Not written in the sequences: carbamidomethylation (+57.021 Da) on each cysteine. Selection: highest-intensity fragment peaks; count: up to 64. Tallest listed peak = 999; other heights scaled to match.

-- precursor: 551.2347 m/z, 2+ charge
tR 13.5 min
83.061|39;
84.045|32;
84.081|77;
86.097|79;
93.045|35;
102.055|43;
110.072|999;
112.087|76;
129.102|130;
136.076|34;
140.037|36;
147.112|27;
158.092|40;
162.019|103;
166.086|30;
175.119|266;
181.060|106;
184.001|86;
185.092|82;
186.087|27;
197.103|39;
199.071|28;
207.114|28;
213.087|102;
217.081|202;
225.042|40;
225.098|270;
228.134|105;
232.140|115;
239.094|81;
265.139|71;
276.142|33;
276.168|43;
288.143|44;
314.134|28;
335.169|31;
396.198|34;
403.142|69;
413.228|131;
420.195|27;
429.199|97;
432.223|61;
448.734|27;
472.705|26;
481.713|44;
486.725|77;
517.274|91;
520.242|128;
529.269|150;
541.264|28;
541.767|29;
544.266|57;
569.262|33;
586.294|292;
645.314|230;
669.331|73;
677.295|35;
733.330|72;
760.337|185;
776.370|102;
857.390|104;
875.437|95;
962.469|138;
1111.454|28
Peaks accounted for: {"imm. E-H2O": 84.05, "imm. E": 102.06, "imm. H": 110.07, "imm. R-NH3": 112.09, "y1-NH3": 158.09, "y1": 175.12, "PD-CO internal": 185.09, "PD internal": 213.09, "a2": 217.08, "y2": 276.17, "a3": 314.13, "y3-NH3": 396.20, "y3": 413.23, "y7-H2O²⁺": 420.20, "y7²⁺": 429.20, "y4": 544.27, "y5": 645.31, "y6": 760.34, "y7": 857.39}
Putative peptide: DEPDTMHTR
Match confidence: 99%
Close rivals: none
Precursor error: -0.7 ppm | Bonds covered: 7 of 8 | Stretches of unproven order: D1-E2
Likely interfering peptide: HSVVCPASSR (2+, m/z 550.27): b2 225.10, y5 517.27, y7 776.37, y8 875.44, y9 962.47

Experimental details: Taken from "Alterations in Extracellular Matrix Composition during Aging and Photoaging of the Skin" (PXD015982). The sample derives from Homo sapiens. The sample: material: skin, inner arm (sun-protected). Digestion was done with trypsin. Tandem mass spectra were obtained on LTQ Orbitrap Velos.